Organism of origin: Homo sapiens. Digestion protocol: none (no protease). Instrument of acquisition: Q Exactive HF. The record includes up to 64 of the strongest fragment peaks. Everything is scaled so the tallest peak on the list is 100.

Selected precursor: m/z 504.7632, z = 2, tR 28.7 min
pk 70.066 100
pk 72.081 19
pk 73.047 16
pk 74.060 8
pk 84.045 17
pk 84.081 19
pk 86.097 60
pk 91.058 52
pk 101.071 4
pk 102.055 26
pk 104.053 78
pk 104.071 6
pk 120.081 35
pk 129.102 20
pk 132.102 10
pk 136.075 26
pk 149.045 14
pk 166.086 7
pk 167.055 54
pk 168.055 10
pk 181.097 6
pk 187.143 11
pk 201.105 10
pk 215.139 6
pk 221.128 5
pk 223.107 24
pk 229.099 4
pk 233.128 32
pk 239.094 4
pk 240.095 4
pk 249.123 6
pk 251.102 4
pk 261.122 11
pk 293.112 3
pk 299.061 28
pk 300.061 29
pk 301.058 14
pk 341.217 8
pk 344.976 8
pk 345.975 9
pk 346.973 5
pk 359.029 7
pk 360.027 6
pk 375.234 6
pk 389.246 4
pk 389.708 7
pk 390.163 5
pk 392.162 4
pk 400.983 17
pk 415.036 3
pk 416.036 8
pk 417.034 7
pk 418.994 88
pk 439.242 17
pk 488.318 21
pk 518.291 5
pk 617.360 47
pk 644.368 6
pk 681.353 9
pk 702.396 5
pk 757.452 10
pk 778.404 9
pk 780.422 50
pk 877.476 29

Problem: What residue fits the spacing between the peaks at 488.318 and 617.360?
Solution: Observed difference: 129.042. Matching residue: glutamate (E). Residue mass: 129.043.

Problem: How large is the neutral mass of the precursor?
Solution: 1007.512 Da, found by subtracting 1.00728 from the m/z and multiplying the difference by 2.

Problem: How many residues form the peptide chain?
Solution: Residue count: 8.

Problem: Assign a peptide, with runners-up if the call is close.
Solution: MPYELTRV
Est. probability: 99%

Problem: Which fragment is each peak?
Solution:
ion	m/z
immonium P	70.066
immonium M	104.053
immonium L/I	86.097
y6	780.422
y5	617.360
y7	877.476
immonium E	102.055
immonium Y	136.075
y4	488.318
immonium V	72.081
immonium E-18	84.045
y7^2+	439.242
a2	201.105
immonium T	74.060
y3	375.234
int(PYE)	390.163
b3	392.162
b2	229.099

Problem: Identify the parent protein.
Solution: Receptor-type tyrosine-protein phosphatase F (PTPRF, P10586), residues 1674 to 1681.

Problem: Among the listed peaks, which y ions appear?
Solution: y3, y4, y5, y6 and y7.

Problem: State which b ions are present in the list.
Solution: b2 and b3.